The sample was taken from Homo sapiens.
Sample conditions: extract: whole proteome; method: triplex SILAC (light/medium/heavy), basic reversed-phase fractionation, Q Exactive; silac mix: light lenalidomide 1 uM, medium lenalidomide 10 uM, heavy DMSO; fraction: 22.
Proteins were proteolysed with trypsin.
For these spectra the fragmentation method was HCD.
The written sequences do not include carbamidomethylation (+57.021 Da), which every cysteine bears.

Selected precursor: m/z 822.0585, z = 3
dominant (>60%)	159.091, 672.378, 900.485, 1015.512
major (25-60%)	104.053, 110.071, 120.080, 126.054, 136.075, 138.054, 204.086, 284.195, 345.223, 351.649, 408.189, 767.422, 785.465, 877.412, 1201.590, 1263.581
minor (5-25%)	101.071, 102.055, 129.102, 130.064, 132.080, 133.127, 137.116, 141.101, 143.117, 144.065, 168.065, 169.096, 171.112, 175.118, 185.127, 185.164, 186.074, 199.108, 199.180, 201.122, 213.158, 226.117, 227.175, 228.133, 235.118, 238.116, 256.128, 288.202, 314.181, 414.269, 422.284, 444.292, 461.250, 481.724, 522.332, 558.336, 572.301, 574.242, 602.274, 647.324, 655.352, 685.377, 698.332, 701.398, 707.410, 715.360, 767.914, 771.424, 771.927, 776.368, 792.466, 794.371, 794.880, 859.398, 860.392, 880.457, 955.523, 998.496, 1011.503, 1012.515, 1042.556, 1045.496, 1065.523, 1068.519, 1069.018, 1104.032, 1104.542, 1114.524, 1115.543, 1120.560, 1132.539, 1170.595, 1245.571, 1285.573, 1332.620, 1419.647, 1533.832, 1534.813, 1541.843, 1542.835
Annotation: 159.091 (imm W), 1015.512 (y9), 672.378 (y6), 900.485 (y8), 1201.590 (y10), 120.080 (imm F), 345.223 (y3), 877.412 (b7), 104.053 (imm M), 1263.581 (b11), 785.465 (y7), 558.336 (y5), 171.112 (int GL), 1132.539 (b10), 175.118 (y1), 461.250 (b4), 1114.524 (b10-H2O), 794.880 (y14++ M+1), 444.292 (y4), 256.128 (int PAS), 776.368 (b6), 1104.542 (a10), 647.324 (b5), 238.116 (int PAS-H2O), 998.496 (y9-NH3), 143.117 (int GL-CO), 1045.496 (b9), 794.371 (y14++), 860.392 (b7-NH3), 859.398 (b7-H2O), 199.108 (int TP), 228.133 (int IN), 169.096 (int PA), 1332.620 (y11), 226.117 (b2-NH3), 102.055 (imm E), 1245.571 (b11-H2O), 1419.647 (y12), 314.181 (b3), 141.101 (int PA-CO), 655.352 (y6-NH3), 288.202 (y2)
Possible peptides:
* NKAFWETPASMWDDINNVGLR	0.99
PTMs: none; Formula: C110H162N30O33S; Matched intensity: 52%; Cleavages seen: 17 of 20; Protein match: Dehydrogenase/reductase SDR family member 1 (DHRS1, Q96LJ7); Position in protein: 105-125; Taxon: Homo sapiens; Order not shown by the fragments: N1-A3, P8-A9